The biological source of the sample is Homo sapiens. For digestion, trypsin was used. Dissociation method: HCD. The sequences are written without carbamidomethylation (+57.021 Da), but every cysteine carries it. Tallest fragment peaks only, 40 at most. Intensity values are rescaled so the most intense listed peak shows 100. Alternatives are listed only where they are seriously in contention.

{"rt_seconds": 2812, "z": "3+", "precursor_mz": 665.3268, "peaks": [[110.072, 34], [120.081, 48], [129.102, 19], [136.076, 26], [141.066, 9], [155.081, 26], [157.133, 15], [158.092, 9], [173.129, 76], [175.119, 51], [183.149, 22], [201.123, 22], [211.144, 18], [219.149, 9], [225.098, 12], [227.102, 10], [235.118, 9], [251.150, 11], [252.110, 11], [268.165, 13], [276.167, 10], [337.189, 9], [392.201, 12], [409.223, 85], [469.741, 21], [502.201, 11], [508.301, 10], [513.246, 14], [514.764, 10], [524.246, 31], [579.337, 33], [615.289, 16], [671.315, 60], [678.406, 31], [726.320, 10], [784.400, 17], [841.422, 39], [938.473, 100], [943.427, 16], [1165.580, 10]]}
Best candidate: [+42.0106]-ASQLYSHNLPGLFDYAR
Conf.: probable, 90%
PTMs: acetylation on the N-terminus
Formula: C91H132N24O27
Calculated mass: 1992.9694 Da
Precursor mass error: -5.4 ppm
Explained intensity: 65%
Backbone bonds with an ion: 8 of 16
Source protein: Mitogen-activated protein kinase kinase kinase kinase 3 (MAP4K3, Q8IVH8)
Protein's organism: Homo sapiens
Observed mass: 1992.959 Da
Residues the ladder does not order: A1-N8, Y15-A16
Explained peaks: 110.072 = imm. H; 120.081 = imm. F; 136.076 = imm. Y; 155.081 = PG internal; 158.092 = y1-NH3; 175.119 = y1; 183.149 = LP-CO internal; 211.144 = LP internal; 225.098 = SH internal; 252.110 = HN internal; 268.165 = LPG internal; 409.223 = y3; 469.741 = y8(2+); 502.201 = YSHN internal; 524.246 = y4; 671.315 = y5; 784.400 = y6; 841.422 = y7; 938.473 = y8; 943.427 = b8